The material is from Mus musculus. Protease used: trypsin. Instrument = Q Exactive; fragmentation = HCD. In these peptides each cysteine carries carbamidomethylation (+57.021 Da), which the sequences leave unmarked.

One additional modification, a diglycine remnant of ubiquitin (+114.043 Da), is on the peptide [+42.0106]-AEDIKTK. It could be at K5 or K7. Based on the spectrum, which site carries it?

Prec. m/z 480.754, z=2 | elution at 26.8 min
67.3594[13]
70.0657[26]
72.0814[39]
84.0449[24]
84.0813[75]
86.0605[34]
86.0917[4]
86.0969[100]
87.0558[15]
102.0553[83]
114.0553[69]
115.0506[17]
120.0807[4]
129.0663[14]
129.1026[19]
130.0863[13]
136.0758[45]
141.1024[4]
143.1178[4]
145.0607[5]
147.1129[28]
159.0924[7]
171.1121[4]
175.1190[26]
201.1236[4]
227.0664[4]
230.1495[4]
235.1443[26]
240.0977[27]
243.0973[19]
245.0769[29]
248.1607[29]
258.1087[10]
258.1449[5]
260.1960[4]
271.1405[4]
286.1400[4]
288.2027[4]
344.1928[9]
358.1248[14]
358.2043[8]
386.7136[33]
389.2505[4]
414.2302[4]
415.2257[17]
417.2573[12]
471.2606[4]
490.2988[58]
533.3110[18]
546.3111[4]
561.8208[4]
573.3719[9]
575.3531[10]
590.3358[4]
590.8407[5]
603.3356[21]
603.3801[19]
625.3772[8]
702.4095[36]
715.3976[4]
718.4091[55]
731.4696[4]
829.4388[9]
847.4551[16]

The site is K5, that is, [+42.0106]-AEDIK[+114.0429]TK. It is K5, and not K7, that fits y1 at 147.1129 and y2 at 248.1607.

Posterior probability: 0.99
Fragment annotation:
86.0969,L/I immonium
102.0553,E immonium
84.0813,K-NH3 immonium
114.0553,b1
490.2988,y3
718.4091,y5
86.0605,a1
248.1607,y2
147.1129,y1
84.0449,E-H2O immonium
243.0973,b2
129.1026,y1-H2O
603.3801,y4
415.2257,y6-H2O++
847.4551,y6
358.1248,b3
130.0863,y1-NH3
829.4388,y6-H2O
230.1495,y2-H2O